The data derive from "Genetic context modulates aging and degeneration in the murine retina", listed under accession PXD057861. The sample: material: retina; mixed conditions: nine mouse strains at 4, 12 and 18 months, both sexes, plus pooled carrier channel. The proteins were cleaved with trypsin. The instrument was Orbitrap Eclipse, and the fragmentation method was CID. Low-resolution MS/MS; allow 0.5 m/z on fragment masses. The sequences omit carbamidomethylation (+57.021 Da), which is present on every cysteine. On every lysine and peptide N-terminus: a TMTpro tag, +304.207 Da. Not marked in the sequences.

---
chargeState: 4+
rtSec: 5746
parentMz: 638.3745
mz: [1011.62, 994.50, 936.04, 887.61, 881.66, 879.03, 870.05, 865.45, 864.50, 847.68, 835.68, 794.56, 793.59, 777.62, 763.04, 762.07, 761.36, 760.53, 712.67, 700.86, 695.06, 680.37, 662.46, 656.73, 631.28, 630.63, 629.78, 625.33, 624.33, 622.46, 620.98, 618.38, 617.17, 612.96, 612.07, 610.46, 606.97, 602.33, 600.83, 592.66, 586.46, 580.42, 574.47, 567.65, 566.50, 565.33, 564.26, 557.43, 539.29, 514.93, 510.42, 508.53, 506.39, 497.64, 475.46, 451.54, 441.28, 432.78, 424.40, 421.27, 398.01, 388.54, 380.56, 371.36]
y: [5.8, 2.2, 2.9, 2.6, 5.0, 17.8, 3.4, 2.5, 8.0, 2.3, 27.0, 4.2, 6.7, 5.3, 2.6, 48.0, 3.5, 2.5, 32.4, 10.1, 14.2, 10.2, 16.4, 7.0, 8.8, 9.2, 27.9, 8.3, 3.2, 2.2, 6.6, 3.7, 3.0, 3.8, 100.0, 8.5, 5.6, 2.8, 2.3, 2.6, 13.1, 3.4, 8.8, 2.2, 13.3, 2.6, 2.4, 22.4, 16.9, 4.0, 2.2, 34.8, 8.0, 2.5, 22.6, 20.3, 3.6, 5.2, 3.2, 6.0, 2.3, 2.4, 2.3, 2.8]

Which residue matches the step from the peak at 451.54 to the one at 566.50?
Gap of 114.96 observed, consistent with residue mass 115.03 for aspartate (D).

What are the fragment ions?
451.54 is y1+ | 539.29 is b4++ | 566.50 is y2+ | 567.65 is y2+ isotope | 574.47 is b5++ | 631.28 is b6++ | 662.46 is y3-H2O+ | 680.37 is y3+ | 712.67 is b7++ | 762.07 is b8++ | 835.68 is b9++ | 879.03 is b10++ | 881.66 is y5+

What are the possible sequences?
EKPLALYVFSNNDK
Assignment confidence: 0.99

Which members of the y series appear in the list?
y1, y2, y3 and y5.